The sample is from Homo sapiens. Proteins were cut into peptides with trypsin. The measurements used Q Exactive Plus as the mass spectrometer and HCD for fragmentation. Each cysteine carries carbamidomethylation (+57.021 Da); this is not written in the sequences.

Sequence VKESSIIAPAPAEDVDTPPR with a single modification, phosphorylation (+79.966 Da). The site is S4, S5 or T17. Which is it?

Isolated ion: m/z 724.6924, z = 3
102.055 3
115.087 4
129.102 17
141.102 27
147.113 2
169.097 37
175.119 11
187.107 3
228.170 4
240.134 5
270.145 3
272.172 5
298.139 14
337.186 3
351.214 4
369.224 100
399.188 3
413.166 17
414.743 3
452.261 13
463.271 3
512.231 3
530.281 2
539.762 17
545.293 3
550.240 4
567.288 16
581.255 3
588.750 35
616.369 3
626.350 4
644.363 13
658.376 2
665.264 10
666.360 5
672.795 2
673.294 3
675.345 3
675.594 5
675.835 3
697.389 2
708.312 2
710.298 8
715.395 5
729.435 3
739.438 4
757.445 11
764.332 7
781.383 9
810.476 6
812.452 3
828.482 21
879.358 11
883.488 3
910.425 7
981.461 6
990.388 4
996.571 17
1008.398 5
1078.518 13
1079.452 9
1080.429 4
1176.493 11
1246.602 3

Compatible with y10^2+ at 588.750, b8 at 828.482 and b10 at 996.571: T17. Not compatible: S5. With the modification on T17 there is a fit to y10^2+ at 588.750, b8 at 828.482 and b10 at 996.571; with it on S4 there is not. The site is T17, and the peptide is written VKESSIIAPAPAEDVDT(ph)PPR.

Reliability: confident, 99%
Peak assignments:
175.119: y1
272.172: y2
369.224: y3
550.240: y4
665.264: y5
764.332: y6
879.358: y7
1008.398: y8
1176.493: y10
588.750: y10^2+
672.795: y12^2+
708.312: y13^2+
228.170: b2
644.363: b6
757.445: b7
828.482: b8
414.743: b8^2+
463.271: b9^2+
996.571: b10
351.214: y3-H2O
452.261: y4-H3PO4
567.288: y5-H3PO4
666.360: y6-H3PO4
781.383: y7-H3PO4
910.425: y8-H3PO4
990.388: y8-H2O
981.461: y9-H3PO4
1078.518: y10-H3PO4
539.762: y10-H3PO4^2+
1246.602: y12-H3PO4
626.350: b6-H2O
739.438: b7-H2O
810.476: b8-H2O
616.369: a6
141.102: internal-AP-CO
169.097: internal-AP
240.134: internal-APA
298.139: internal-PAE
337.186: internal-APAP
413.166: internal-PAED
512.231: internal-PAEDV
581.255: internal-PAPAED
102.055: imm(E)
673.294: y12^2+ M+1